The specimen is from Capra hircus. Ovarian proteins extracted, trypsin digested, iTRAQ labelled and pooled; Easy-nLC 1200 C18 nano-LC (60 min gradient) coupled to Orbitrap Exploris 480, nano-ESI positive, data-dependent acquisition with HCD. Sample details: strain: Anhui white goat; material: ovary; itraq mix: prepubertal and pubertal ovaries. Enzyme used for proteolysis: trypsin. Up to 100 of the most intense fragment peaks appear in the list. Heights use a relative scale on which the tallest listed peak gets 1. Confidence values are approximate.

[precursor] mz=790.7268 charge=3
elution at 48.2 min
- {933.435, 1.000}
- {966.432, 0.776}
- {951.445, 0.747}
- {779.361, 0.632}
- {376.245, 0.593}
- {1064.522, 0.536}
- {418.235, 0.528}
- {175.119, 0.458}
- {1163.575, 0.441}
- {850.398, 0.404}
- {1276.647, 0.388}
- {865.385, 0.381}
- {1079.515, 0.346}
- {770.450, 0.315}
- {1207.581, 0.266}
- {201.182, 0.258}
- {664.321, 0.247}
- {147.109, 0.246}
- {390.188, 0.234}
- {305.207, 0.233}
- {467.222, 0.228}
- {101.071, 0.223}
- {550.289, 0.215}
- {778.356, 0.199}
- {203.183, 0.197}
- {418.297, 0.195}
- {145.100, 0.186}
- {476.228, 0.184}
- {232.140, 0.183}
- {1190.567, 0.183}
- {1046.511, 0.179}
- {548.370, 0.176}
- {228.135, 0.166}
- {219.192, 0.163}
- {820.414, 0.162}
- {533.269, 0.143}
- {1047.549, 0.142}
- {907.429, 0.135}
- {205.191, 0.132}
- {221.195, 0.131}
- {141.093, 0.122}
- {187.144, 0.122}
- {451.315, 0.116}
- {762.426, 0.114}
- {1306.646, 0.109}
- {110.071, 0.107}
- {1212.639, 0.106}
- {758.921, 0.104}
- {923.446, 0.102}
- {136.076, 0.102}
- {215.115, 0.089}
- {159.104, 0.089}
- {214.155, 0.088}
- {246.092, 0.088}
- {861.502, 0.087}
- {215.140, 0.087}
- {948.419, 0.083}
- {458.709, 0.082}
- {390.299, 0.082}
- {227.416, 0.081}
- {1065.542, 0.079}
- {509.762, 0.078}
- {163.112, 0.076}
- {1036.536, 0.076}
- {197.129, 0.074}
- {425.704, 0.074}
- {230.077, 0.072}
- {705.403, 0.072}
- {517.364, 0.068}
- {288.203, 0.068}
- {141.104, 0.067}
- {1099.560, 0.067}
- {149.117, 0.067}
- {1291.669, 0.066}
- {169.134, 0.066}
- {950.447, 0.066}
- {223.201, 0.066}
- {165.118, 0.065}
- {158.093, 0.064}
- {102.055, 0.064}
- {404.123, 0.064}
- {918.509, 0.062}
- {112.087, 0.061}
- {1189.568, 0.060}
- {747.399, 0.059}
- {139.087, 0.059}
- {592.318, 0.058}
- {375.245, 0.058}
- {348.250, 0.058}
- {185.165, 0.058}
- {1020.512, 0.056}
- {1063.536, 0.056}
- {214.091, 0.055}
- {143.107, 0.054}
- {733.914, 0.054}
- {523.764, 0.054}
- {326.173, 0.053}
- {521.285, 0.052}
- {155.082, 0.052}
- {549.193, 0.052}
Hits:
- [iTRAQ8plex]-AC[Propionamide]NDATLVQITSNMDSVGR, probable, 90%
Modified residues: an iTRAQ 8-plex tag on the N-terminus and propionamide on C2
Precursor error: -1.5 ppm
Intensity explained: 56%
Backbone bonds with an ion: 16 of 18
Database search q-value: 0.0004
Labelled peaks: {"y1": 175.119, "y2": 232.140, "y4": 418.235, "y5": 533.269, "y6": 664.321, "y7": 778.356, "y8": 865.385, "y9": 966.432, "y10": 1079.515, "y11": 1207.581, "y12": 1306.646, "b1": 376.245, "b2": 550.289, "b4": 779.361, "b5": 850.398, "b6": 951.445, "b7": 1064.522, "b9": 1291.669, "y1-NH3": 158.093, "y2-NH3": 215.115, "y9-H2O": 948.419, "y11-H2O": 1189.568, "y11-NH3": 1190.567, "b6-H2O": 933.435, "b7-H2O": 1046.511, "a1": 348.250, "a7": 1036.536, "internal TL-CO": 187.144, "internal TL-H2O": 197.129, "internal TL": 215.140, "internal VQ": 228.135, "internal ND": 230.077, "internal NM": 246.092, "internal C[Propionamide]ND": 404.123, "imm(Q)": 101.071, "imm(R-NH3)": 112.087}